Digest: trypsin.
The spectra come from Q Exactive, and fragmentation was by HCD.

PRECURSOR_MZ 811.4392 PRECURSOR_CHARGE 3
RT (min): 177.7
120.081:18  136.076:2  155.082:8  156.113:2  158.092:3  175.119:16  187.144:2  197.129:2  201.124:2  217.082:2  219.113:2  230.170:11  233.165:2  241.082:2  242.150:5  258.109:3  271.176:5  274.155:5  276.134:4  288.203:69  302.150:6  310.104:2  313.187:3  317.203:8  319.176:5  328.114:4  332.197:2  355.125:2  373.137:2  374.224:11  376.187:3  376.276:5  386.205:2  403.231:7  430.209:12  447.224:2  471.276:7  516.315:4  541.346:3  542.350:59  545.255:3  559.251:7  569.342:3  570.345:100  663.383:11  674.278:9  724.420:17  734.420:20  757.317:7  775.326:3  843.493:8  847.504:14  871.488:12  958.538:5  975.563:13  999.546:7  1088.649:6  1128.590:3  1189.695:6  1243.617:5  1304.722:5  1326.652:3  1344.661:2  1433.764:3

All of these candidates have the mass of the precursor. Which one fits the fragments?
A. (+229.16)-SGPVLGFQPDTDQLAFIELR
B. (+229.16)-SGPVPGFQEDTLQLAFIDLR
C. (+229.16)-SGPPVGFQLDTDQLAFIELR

Best fit: B

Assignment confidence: high
What each peak is: b4 (570.345), y2 (288.203), a4 (542.350), y6 (734.420), imm F (120.081), b6 (724.420), y1 (175.119), y7 (847.504), y8 (975.563), internal-PGFQ (430.209), b7 (871.488), b2 (374.224), y5 (663.383), intact tag (230.170), internal-PGFQED (674.278), internal-GP (155.082), a7 (843.493), b1 (317.203), b3 (471.276), y3 (403.231), internal-PGFQE (559.251), b8 (999.546), internal-PGF (302.150), y10 (1189.695), y9 (1088.649), y8-NH3 (958.538), internal-LQ (242.150), y11 (1304.722), y2-NH3 (271.176), b10 (1243.617), y4 (516.315), internal-FQ (276.134), y12 (1433.764), internal-FID (376.187), b9 (1128.590), y1-NH3 (158.092), internal-QLA (313.187), internal-QE (258.109), b11-H2O (1326.652), internal-AF (219.113), internal-DT (217.082), y3-NH3 (386.205), y5++ (332.197), internal-PV (197.129), internal-AFID (447.224), internal-QED-H2O (355.125), internal-QED (373.137), b11 (1344.661)